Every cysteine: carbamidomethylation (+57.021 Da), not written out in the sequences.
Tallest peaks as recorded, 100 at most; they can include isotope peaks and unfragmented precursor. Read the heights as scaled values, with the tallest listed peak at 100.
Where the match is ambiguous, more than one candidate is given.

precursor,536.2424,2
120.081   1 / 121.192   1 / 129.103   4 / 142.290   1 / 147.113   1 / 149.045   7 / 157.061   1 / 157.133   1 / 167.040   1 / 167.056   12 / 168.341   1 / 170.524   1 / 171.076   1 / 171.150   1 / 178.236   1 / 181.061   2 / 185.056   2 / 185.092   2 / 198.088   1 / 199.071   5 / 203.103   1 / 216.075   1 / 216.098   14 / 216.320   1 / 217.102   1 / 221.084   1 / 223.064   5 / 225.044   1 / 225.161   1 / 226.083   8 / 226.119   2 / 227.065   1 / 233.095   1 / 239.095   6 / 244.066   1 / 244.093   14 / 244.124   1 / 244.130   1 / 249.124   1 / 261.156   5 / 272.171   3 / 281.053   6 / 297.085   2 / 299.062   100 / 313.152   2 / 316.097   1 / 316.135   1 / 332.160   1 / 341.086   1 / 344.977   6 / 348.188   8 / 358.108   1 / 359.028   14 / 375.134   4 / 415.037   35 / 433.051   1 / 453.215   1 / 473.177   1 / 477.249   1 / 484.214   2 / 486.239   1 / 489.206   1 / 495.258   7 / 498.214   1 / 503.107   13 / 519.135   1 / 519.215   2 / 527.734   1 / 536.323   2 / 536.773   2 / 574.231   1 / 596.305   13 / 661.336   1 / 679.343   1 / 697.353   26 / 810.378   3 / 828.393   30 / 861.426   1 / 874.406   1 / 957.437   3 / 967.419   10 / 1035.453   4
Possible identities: {"NEMTTFSNK": "almost certain"}
Formula: C44H70N12O17S
Precursor error: -0.0 ppm
Matched intensity: 35%
Cleavages seen: 8 of 8
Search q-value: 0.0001
Measured neutral mass: 1070.470 Da
Ions assigned: 120.081 = immonium F | 129.103 = y1-H2O | 147.113 = y1 | 216.098 = a2 | 217.102 = a2 13C | 226.083 = b2-H2O | 227.065 = b2-NH3 | 244.093 = b2 | 244.130 = y2-NH3 | 261.156 = y2 | 348.188 = y3 | 358.108 = b3-NH3 | 375.134 = b3 | 477.249 = y4-H2O | 495.258 = y4 | 527.734 = prec-NH3^2 | 596.305 = y5 | 679.343 = y6-H2O | 697.353 = y6 | 810.378 = y7-H2O | 828.393 = y7 | 957.437 = y8

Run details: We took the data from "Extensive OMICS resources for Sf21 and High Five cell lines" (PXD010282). The study covers Spodoptera frugiperda and Trichoplusia ni. Sample details: strain: High Five; material: cells; extract: tryptic peptides, high pH reversed-phase prefractionated; method: MaxQuant Andromeda peak list, HCD FTMS. Proteolysis was carried out with trypsin. The peak lists were processed by MaxQuant, which moves fragments of known charge to their 1+ m/z.